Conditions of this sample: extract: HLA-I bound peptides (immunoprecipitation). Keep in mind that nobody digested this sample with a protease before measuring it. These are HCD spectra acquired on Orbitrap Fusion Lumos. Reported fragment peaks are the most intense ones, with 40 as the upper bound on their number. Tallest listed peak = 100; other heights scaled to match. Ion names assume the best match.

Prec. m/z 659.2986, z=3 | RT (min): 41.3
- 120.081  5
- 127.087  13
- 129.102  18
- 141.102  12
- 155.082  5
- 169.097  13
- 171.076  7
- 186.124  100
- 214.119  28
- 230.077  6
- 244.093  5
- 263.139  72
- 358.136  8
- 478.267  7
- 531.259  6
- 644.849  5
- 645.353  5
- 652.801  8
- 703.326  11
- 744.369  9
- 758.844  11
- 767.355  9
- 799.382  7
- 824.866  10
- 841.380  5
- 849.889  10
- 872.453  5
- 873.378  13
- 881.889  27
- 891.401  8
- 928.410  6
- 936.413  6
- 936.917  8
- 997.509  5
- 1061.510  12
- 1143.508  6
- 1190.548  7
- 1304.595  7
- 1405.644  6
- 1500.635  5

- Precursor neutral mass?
  1974.874 Da, where the mass equals 3 times (m/z − 1.00728).

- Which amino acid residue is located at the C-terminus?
  Phenylalanine, F.

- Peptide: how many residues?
  17 residues.

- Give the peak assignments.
  263.14 [y2]; 478.27 [y4]; 744.37 [y6]; 891.40 [y7]; 1061.51 [y9]; 531.26 [y9^2+]; 1190.55 [y10]; 1304.60 [y11]; 652.80 [y11^2+]; 1405.64 [y12]; 703.33 [y12^2+]; 767.36 [y13^2+]; 824.87 [y14^2+]; 881.89 [y15^2+]; 214.12 [b2]; 997.51 [y9-CH4SO]; 758.84 [y13-NH3^2+]; 849.89 [y15-CH4SO^2+]; 186.12 [a2]; 230.08 [int. ND]; 244.09 [int. DQ]; 358.14 [int. NDQ]; 120.08 [F immonium]

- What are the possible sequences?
  #1 NVNDQTNEGIM[+15.9949]HESKPF, 99%

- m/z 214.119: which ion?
  m/z 214.119 is labelled b2, which refers to the first 2 residues (NV), charge 1+.

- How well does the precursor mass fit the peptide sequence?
  Since the calculated m/z is 659.2987, the error works out to -0.1 ppm.